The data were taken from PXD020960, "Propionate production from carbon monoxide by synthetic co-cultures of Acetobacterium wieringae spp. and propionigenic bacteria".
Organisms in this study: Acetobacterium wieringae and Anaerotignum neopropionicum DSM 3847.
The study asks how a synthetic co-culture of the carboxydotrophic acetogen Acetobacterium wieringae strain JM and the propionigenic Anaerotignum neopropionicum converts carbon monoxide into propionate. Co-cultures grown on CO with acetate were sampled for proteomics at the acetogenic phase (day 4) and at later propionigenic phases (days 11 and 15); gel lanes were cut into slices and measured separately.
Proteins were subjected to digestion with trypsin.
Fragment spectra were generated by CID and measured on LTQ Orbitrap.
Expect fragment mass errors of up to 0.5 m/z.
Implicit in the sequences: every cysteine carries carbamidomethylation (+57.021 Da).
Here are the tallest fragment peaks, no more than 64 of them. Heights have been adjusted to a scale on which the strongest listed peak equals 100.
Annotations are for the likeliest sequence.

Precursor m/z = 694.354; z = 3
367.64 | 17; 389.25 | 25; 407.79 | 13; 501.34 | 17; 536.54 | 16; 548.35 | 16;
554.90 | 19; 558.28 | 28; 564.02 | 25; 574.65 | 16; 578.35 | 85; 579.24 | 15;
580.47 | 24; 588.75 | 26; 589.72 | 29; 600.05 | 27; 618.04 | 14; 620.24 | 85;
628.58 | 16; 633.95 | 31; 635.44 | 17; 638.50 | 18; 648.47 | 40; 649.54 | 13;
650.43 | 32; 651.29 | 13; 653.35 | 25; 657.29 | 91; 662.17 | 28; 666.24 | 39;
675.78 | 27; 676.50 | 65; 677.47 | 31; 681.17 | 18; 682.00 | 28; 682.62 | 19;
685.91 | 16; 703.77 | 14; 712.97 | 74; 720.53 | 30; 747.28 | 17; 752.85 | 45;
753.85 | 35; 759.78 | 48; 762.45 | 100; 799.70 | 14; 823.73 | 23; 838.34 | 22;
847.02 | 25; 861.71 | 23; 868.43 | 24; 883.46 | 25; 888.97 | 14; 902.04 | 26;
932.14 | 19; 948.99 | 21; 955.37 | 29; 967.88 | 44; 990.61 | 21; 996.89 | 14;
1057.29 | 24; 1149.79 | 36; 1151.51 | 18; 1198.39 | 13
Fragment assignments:
389.25 → y_3
558.28 → b_5
564.02 → y_9^2
600.05 → b_11^2
620.24 → y_10^2
657.29 → b_6
712.97 → y_12^2
720.53 → y_6
762.45 → y_13^2
847.02 → b_15^2
883.46 → y_7 or y_15^2
955.37 → b_9
967.88 → b_17^2
Putative IDs:
1. LSDEIVGQINEYMSILEK: 0.90
Modifications: none
Theoretical neutral mass: 2080.0398 Da
Share of listed intensity explained: 33%
Cleavages seen: 8 of 17
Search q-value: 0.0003
Measured neutral mass: 2080.040 Da